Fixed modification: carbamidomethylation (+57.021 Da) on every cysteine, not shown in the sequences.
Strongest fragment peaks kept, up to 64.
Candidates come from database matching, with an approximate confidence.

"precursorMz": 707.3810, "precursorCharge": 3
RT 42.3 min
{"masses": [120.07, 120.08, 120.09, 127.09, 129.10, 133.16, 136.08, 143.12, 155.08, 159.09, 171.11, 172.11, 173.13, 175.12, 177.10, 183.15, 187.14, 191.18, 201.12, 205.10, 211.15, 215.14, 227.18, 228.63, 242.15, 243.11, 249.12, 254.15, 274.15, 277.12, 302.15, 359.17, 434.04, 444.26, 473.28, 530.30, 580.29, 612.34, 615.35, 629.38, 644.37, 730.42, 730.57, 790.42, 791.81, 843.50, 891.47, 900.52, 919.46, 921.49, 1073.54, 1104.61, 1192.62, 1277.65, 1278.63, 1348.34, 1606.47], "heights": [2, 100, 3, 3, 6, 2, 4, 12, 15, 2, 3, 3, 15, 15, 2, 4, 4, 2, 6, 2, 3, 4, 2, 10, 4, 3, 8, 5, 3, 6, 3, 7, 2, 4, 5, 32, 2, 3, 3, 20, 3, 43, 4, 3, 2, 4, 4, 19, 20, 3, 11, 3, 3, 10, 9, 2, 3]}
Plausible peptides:
1) FEFRPLEPGFGITVGNALR (firm, 99%)
Modifications: none; Chemical formula: C99H150N26O26; Monoisotopic mass: 2119.1215 Da; Matched intensity: 81%; Bond coverage: 13 of 18; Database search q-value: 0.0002; Observed mass: 2119.121 Da; Residues the ladder does not order: F1-E2, F3-R4, P5-L6, N16-L18
Peaks accounted for: 120.08 immonium F, 127.09 int. PG-CO, 143.12 int. GI-CO, 155.08 int. PG, 171.11 int. GI, 173.13 int. TV-CO, 175.12 y1, 177.10 int. GF-CO, 183.15 int. PL-CO, 187.14 int. IT-CO, 201.12 int. TV, 205.10 int. GF, 211.15 int. PL, 215.14 int. IT, 243.11 int. GNA, 249.12 a2, 277.12 b2, 302.15 int. PGF, 359.17 int. PGFG, 473.28 y4, 530.30 y5, 580.29 b4, 612.34 y6-NH3, 629.38 y6, 730.42 y7, 790.42 b6, 843.50 y8, 900.52 y9, 919.46 b7, 1073.54 b9, 1104.61 y11, 1277.65 b11

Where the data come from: Peptides were generated by digestion with trypsin. Mass spectrometer Q Exactive HF, fragmentation HCD.